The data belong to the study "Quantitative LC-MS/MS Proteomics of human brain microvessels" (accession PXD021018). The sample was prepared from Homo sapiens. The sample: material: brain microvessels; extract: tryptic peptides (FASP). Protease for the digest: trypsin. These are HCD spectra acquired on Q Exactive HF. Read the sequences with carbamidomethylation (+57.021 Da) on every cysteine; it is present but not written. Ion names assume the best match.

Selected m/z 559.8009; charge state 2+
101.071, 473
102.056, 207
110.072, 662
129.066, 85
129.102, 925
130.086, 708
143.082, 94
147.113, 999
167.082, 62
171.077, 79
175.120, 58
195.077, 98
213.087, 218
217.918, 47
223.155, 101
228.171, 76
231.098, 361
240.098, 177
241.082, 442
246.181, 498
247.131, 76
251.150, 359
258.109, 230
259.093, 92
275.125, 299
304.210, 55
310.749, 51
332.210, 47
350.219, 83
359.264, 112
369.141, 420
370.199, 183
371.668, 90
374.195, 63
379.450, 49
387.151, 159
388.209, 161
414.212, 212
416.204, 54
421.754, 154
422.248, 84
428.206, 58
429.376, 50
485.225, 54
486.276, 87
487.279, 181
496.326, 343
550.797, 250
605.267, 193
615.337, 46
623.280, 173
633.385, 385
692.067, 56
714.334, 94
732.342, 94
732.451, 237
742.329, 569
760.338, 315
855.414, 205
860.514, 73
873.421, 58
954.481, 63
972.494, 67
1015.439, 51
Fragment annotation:
- y1, 147.11
- y2, 246.18
- y3, 359.26
- y4, 496.33
- y5, 633.39
- y6, 732.45
- y7, 860.51
- b2, 259.09
- b3, 387.15
- b5, 623.28
- b6, 760.34
- b7, 873.42
- b8, 972.49
- y1-H2O, 129.10
- y1-NH3, 130.09
- y2-H2O, 228.17
- y7-NH3^2, 422.25
- y8-H2O^2, 486.28
- b2-H2O, 241.08
- b3-H2O, 369.14
- b5-H2O, 605.27
- b6-H2O, 742.33
- b6-H2O^2, 371.67
- b7-H2O, 855.41
- b7-H2O^2, 428.21
- b8-H2O, 954.48
- a1, 102.06
- a2, 231.10
- a6, 732.34
- prec-H2O^2, 550.80
- HI-CO internal, 223.16
- EQ-H2O internal, 240.10
- HH-CO internal, 247.13
- HI internal, 251.15
- EQ internal, 258.11
- HH internal, 275.13
- HIV internal, 350.22
- VHH internal, 374.20
- HHI internal, 388.21
- VHHI internal, 487.28
- Imm-Q, 101.07
- Imm-H, 110.07
ID: EEQVHHIVK (prob. 99%)
Modifications: none | Chemical formula: C49H79N15O15 | Intensity explained: 86% | Bond coverage: 7 of 8 | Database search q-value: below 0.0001 | Protein match: SUN domain-containing protein 2 (SUN2, Q9UH99) | Residues: 525-533 | Organism: Homo sapiens | Termini: one end was not made by the enzyme | Order not fixed by the main ion series: none